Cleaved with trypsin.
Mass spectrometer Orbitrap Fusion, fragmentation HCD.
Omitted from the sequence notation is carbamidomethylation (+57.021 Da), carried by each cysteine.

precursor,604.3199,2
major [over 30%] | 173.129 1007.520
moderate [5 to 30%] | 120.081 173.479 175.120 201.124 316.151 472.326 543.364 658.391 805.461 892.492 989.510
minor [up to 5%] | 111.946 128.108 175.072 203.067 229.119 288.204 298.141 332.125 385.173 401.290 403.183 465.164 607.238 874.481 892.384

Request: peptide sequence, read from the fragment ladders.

The precursor m/z of 604.3199 at charge 2+ translates to a neutral mass of 1206.625 Da.

The y ladder begins at 19.018 (water plus a proton) and is read from the C-terminus:
y1 175.120: +156.102 = R
y2 288.204: +113.084 = L/I
y3 401.290: +113.086 = L/I
y4 472.326: +71.036 = A
y5 543.364: +71.038 = A
y6 658.391: +115.027 = D
y7 805.461: +147.070 = F
y8 892.492: +87.031 = S
y9 1007.520: +115.028 = D
Step from the final y ion to the whole peptide (MH+): 200.11 = tentatively L/I + S, or T + V, order unknown

b ions: N-terminus first, starting mass one proton (1.007):
b2 201.124: +200.117 = tentatively L/I + S, or T + V, order unknown
b3 316.151: +115.027 = D
b4 403.183: +87.032 = S

Putting the steps together: [gap 200.117]DSFDAALLR. This is not a full sequence. I and L are not distinguished.

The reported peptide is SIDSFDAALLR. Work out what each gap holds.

SI weighs 200.116, for the gap of 200.117.
Calculated mass 1206.624 Da; observed 1206.625 Da.

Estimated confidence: confident, 99%
Fragment ions: immonium F (120.081) | a2 (173.129) | internal-DS-CO (175.072) | y1 (175.120) | b2 (201.124) | internal-DS (203.067) | internal-ID (229.119) | y2 (288.204) | b3-H2O (298.141) | b3 (316.151) | b4-H2O (385.173) | y3 (401.290) | b4 (403.183) | internal-DSFD (465.164) | y4 (472.326) | y5 (543.364) | y6 (658.391) | y7 (805.461) | y8-H2O (874.481) | y8 (892.492) | y9-H2O (989.510) | y9 (1007.520)